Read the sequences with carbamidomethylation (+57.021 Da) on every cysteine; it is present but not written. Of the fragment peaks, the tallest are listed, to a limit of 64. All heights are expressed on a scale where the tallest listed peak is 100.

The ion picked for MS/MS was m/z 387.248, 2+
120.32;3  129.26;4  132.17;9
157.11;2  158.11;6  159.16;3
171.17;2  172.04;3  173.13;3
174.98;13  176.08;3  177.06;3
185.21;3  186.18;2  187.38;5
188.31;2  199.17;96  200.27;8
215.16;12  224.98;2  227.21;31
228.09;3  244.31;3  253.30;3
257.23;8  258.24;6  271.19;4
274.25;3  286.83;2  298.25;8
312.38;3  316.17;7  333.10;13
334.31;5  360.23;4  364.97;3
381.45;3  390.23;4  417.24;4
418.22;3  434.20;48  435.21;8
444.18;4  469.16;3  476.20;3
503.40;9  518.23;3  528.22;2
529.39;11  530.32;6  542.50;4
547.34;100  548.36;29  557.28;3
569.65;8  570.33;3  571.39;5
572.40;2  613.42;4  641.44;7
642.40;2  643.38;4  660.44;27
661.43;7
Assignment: ILLTTGR
Reliability: possible, 50%
Not ruled out: LILTTGR (possible, 50%)
Measured neutral mass: 772.481 Da
Explained peaks (first sequence):
y1: 174.98
y3: 333.10
y4: 434.20
y5: 547.34
y6: 660.44
b2: 227.21
y1-H2O: 157.11
y1-NH3: 158.11
y2-NH3: 215.16
y3-NH3: 316.17
y4-NH3: 417.24
y5-H2O: 529.39
y6-NH3: 643.38
a2: 199.17
y4 isotope: 435.21
y5 isotope: 548.36
y6 isotope: 661.43

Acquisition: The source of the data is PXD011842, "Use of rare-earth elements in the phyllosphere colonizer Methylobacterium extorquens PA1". organism=Methylorubrum extorquens PA1. Cleavage enzyme: trypsin. Instrument used: Orbitrap Fusion. Fragmentation used: HCD. Fragment tolerance: 0.5 m/z.